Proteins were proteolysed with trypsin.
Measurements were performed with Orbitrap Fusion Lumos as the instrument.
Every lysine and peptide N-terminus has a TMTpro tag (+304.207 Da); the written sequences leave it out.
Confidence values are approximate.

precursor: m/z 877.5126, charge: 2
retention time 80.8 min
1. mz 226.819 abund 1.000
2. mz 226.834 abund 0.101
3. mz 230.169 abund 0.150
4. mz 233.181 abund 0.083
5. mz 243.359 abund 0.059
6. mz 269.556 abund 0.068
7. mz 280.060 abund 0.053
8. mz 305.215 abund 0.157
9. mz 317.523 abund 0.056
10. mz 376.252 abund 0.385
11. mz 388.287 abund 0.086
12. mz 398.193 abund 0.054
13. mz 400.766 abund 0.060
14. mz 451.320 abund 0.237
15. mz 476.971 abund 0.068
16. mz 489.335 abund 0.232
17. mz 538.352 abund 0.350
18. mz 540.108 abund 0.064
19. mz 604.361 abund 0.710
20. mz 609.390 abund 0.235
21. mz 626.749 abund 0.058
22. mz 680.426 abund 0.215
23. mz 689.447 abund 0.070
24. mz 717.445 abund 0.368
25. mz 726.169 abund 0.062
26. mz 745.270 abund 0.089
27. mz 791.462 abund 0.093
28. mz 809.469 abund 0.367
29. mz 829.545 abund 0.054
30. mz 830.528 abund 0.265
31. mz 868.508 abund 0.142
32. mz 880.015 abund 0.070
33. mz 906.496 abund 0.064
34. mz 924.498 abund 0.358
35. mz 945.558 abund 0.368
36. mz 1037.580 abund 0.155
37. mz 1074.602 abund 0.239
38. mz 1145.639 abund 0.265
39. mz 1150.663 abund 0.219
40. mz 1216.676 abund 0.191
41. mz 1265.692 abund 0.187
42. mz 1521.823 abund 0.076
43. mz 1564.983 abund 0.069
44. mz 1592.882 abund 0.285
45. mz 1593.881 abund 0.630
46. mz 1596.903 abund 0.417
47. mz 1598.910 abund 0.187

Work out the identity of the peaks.
y1+ = 451.320 | y2+ = 538.352 | y3+ = 609.390 | y4+ = 680.426 | y5+ = 809.469 | y6+ = 924.498 | y7+ = 1037.580 | y8+ = 1150.663 | y9+ = 1265.692 | b1+ = 376.252 | b2+ = 489.335 | b3+ = 604.361 | b4+ = 717.445 | b5+ = 830.528 | b6+ = 945.558 | b7+ = 1074.602 | b8+ = 1145.639 | b9+ = 1216.676 | y5-H2O+ = 791.462 | p-H2O++ = 868.508 | whole tag = 305.215

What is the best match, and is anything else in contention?
1. AIDLIDEAASK, 0.99

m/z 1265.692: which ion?
That's y9+ at m/z 1265.692, in other words the last 9 residues (DLIDEAASK), charge 1+.

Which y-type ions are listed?
y1, y2, y3, y4, y5, y6, y7, y8 and y9.

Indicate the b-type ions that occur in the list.
b1, b2, b3, b4, b5, b6, b7, b8 and b9.

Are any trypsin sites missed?
No site was missed.